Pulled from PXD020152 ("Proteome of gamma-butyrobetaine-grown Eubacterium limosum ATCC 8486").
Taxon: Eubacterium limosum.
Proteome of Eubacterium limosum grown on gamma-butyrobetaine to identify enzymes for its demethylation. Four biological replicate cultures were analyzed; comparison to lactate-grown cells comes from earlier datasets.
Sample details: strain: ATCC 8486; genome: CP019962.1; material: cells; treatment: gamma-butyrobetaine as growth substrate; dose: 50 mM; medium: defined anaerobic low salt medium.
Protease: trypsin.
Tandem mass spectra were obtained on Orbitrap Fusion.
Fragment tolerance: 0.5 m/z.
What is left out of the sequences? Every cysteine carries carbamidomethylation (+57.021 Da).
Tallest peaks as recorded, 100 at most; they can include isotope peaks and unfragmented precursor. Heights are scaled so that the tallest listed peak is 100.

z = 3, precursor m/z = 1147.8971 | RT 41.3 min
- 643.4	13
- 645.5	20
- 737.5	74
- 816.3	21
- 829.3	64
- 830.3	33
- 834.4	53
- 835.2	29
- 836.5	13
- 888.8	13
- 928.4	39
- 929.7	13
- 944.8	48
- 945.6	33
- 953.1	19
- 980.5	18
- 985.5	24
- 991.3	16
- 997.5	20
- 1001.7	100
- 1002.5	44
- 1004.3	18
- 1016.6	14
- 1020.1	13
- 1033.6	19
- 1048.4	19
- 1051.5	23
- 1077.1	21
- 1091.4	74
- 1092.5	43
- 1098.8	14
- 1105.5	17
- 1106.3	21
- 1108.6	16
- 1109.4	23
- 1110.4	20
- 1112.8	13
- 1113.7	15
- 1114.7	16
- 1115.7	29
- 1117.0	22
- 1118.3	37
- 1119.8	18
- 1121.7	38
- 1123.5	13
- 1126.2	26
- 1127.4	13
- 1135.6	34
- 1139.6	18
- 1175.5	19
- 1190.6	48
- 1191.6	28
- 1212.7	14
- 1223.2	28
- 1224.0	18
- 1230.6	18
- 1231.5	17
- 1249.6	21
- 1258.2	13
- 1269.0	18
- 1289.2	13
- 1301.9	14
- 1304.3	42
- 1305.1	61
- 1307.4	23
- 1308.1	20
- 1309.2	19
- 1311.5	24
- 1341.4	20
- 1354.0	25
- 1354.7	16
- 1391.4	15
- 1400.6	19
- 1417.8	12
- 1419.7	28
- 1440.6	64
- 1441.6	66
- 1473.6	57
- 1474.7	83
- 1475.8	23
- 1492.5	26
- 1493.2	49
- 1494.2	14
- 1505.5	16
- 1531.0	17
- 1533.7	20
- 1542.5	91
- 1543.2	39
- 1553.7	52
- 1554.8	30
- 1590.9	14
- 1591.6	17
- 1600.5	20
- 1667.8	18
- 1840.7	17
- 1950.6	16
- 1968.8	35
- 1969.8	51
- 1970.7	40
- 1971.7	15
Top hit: YISELEVYESQVLNN[Deamidated]GEPSVVYVWNAVDPK, 90% or YISELEVYESQVLN[Deamidated]NGEPSVVYVWNAVDPK, 5%
PTMs: deamidation on N15
Monoisotopic mass: 3440.6664 Da
Mass error: +0.9 ppm
Bonds covered: 16 of 29
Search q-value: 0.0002
Precursor neutral mass: 3440.669 Da
Order not fixed by the main ion series: Y1-E6, E9-V12, N15-E17, N25-A26, D28-K30
Peak identities (top candidate): 643.4: y6, 829.3: y7 +W, 928.4: y8 +V, 1091.4: y9 +Y, 1190.6: y10 +V, 645.5: y11^2+ +V, 1473.6: y13 +PS, 737.5: y13^2+, 944.8: y17^2+, 1001.7: y18^2+ +L, 1223.2: y22^2+, 1305.1: y23^2+ +Y, 1354.0: y24^2+ +V, 834.4: b7, 997.5: b8 +Y, 1440.6: b12, 1553.7: b13 +L, 1667.8: b14 +N, 1968.8: b17 +N[Deamidated]GE, 1033.6: b18^2+ +P, 1077.1: b19^2+ +S, 1307.4: b23^2+, 1493.2: b26^2+ +WNA, 1542.5: b27^2+ +V, 816.3: b7-H2O, 1590.9: b28-H2O^2+, 835.2: b7 isotope, 1092.5: y9 isotope, 1191.6: y10 isotope, 1441.6: b12 isotope, 1554.8: b13 isotope, 1969.8: b17 isotope